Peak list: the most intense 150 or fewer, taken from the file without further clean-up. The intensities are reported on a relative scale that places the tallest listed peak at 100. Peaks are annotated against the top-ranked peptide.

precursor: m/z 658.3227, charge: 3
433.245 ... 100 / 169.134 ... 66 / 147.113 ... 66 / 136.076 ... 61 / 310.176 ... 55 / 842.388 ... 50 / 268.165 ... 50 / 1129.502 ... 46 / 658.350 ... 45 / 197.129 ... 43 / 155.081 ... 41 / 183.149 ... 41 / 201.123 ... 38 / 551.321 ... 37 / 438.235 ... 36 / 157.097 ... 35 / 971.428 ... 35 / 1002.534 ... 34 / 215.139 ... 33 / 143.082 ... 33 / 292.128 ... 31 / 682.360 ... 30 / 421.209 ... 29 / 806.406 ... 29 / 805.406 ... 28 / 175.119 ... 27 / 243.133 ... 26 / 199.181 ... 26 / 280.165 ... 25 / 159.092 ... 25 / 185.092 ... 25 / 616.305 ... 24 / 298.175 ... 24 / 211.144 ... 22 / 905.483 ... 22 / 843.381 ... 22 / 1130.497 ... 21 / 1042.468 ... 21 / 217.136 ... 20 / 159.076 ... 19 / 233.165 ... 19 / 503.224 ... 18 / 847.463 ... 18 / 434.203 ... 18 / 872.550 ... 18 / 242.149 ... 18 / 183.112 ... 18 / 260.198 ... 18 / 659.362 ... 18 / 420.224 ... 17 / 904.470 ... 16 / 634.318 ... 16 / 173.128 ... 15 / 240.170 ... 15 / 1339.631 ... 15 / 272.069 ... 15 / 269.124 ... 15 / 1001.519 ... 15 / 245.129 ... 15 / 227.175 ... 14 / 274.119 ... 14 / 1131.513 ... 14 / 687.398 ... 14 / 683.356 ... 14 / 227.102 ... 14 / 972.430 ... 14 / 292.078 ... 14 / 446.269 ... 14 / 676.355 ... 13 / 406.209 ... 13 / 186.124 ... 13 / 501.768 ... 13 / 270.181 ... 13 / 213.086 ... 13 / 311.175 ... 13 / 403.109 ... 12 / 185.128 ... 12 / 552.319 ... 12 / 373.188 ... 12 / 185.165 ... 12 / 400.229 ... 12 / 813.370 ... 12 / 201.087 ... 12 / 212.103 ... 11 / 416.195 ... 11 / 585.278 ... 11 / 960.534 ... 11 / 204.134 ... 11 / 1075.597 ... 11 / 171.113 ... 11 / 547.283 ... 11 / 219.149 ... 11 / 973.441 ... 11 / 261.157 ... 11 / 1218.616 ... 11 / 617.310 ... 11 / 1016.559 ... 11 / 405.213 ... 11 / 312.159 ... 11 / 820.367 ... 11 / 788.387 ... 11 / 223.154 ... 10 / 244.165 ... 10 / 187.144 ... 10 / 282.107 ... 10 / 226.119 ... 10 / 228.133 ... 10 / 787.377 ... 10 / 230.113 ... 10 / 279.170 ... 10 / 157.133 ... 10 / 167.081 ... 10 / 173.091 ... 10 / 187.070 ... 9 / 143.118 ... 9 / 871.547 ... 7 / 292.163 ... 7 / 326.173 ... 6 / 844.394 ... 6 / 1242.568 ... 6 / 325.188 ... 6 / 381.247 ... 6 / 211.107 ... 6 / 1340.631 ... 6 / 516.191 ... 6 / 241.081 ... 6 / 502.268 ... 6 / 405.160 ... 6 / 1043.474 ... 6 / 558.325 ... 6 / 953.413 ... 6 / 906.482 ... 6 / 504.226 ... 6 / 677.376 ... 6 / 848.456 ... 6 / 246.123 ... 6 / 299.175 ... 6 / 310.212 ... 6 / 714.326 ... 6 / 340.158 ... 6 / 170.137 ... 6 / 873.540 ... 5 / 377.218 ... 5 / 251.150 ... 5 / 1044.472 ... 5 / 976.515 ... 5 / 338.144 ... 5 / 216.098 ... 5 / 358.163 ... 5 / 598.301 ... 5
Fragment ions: y1 at 147.113 | Imm-Y at 136.076 | y2 at 310.176 | y6 at 842.388 | y9 at 1129.502 | y4 at 551.321 | y3 at 438.235 | y7 at 971.428 | b11 at 1002.534 | b2 at 143.082 | int(SGF) at 292.128 | y5 at 682.360 | y3-NH3 at 421.209 | int(ISP-H2O) at 280.165 | b7-H2O at 616.305 | int(ISP) at 298.175 | y9 13C at 1130.497 | y8 at 1042.468 | b5 at 434.203 | y3-H2O at 420.224 | b7 at 634.318 | y11 at 1339.631 | b4-H2O at 269.124 | int(SGF-H2O) at 274.119 | y7 13C at 972.430 | a5 at 406.209 | int(MLQ) at 373.188 | b3-H2O at 212.103 | b5-H2O at 416.195 | b6 at 547.283 | y7 13C2 at 973.441 | b7-H2O 13C at 617.310 | int(LQY) at 405.213 | b3 at 230.113 | y2-H2O at 292.163 | y3-NH3^2 at 211.107 | y11 13C at 1340.631 | int(C(cam)ML) at 405.160 | y8 13C at 1043.474 | y7-H2O at 953.413 | int(ISP) 13C at 299.175 | y8 13C2 at 1044.472 | int(ASG) at 216.098
Candidate: AASGFISPLSAEC(cam)MLQYK
Probability: 0.99
Alternatives: none in contention
Modified residues: carbamidomethylation on C13 | Elemental formula: C87H137N21O27S2 | Calculated monoisotopic mass: 1971.9434 Da | Precursor error: +1.4 ppm | Share of listed intensity explained: 35% | Bond coverage: 14 of 17 | Taxon: Homo sapiens | Order taken from the database: G4-F5, P8-L9

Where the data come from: The origin of the sample is Homo sapiens. Sample details: material: cell line; strain: COV318. Peptides were produced with trypsin as the protease. Fragmentation by HCD.